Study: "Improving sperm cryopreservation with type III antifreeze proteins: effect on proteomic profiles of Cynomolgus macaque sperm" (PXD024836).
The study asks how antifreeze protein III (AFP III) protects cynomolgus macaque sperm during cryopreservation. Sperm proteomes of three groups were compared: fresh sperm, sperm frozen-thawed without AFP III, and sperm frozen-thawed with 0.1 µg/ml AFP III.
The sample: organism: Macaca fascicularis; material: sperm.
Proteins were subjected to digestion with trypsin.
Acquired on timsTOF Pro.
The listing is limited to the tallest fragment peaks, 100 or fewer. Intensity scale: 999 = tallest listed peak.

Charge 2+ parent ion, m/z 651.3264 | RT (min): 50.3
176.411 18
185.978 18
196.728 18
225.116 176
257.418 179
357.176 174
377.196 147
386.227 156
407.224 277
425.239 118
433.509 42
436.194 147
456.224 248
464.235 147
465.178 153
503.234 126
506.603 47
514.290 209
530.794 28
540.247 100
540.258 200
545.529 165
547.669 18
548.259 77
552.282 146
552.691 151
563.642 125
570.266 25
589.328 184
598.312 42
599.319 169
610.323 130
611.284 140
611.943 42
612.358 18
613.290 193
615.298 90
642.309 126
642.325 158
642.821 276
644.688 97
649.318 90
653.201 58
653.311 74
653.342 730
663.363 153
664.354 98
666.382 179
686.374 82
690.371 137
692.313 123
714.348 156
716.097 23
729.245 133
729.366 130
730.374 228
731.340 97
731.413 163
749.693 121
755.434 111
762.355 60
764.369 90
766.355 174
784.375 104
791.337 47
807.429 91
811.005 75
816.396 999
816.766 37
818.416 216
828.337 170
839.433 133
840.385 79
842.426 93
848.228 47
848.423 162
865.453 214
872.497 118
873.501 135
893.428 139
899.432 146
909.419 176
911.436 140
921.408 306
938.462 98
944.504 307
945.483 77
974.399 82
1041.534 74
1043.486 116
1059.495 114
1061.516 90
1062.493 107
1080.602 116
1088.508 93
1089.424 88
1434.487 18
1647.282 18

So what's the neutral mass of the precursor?
Evaluating 2 × (m/z − 1.00728) gives 1300.638 Da.

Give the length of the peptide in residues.
Number of residues: 10.

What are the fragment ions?
| m/z | ion |
|---|---|
| 377.20 | y3 |
| 464.24 | y7-NH3^2 |
| 540.26 | y4 |
| 642.33 | p-H2O^2 |
| 642.82 | p-NH3^2 |
| 649.32 | b5 |
| 653.34 | y5 |
| 944.50 | y7 |

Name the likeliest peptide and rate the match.
1. EIDKYLYAMR (almost certain)

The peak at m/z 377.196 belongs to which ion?
The ion at m/z 377.196 is y3, corresponding to the last 3 residues (AMR), charge 1+.

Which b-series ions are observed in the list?
b5.

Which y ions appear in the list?
y3, y4, y5 and y7.

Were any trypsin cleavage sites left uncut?
The enzyme failed to cut after K4, giving a count of 1.